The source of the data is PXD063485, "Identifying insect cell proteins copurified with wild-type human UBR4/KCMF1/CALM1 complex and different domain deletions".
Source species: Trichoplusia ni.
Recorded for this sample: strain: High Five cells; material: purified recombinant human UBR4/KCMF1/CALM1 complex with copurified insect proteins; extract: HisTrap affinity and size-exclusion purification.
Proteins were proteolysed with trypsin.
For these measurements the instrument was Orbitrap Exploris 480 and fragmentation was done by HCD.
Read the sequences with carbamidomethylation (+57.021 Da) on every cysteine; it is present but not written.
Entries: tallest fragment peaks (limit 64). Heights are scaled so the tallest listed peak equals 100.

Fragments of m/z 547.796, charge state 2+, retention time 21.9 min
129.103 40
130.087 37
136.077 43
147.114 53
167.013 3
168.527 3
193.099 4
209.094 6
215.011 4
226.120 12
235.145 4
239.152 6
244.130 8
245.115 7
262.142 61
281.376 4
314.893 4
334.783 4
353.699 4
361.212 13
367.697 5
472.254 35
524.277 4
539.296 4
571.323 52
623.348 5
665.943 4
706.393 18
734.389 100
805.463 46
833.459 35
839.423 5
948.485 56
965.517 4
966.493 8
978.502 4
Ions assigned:
y1	147.114
y2	262.142
y3	361.212
y4	524.277
y5	623.348
y7	839.423
b4	472.254
b5	571.323
b6	734.389
b6^2	367.697
b7	833.459
b8	948.485
y1-H2O	129.103
y1-NH3	130.087
y2-H2O	244.130
y2-NH3	245.115
y8-NH3	978.502
b2-NH3	239.152
a6	706.393
a7	805.463
imm. Y	136.077
Ranked matches:
1. VRTDVYVDK [99%]
Molecular formula: C48H79N13O16; Monoisotopic mass: 1093.5768 Da; Intensity explained: 90%; Bond coverage: 6 of 8; Protein: Titin isoform X1 (LOC113495447, A0A7E5VNR1); Species: Trichoplusia ni